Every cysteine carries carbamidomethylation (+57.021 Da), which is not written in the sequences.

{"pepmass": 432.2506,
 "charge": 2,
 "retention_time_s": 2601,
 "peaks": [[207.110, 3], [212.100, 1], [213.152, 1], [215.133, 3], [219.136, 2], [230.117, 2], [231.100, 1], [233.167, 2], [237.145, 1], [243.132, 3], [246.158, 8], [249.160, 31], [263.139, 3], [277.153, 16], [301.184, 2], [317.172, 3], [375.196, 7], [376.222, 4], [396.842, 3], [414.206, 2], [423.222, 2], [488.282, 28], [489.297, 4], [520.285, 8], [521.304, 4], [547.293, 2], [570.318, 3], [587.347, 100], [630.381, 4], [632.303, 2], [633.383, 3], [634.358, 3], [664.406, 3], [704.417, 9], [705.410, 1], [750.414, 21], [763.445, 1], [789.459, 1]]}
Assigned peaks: 246.158 -> y(2) +AR | 375.196 -> y(3) +E | 488.282 -> y(4) +L | 587.347 -> y(5) +V | 750.414 -> y(6) +Y | 277.153 -> b(2) +LY | 376.222 -> b(3) +V | 570.318 -> y(5)-NH3 | 249.160 -> a(2) | 243.132 -> int(LE) | 263.139 -> int(YV)
Putative peptide: LYVLEAR
Match confidence: confident, 99%
Modifications: none
Chemical formula: C40H66N10O11
Calculated monoisotopic mass: 862.4913 Da
Mass error: -5.3 ppm
Explained intensity: 75%
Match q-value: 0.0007
Measured neutral mass: 862.487 Da
Order taken from the database: A6-R7

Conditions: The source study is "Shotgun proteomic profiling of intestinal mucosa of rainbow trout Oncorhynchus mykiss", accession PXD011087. Species of origin: Oncorhynchus mykiss. Digested with trypsin. Acquisition instrument: TripleTOF 5600.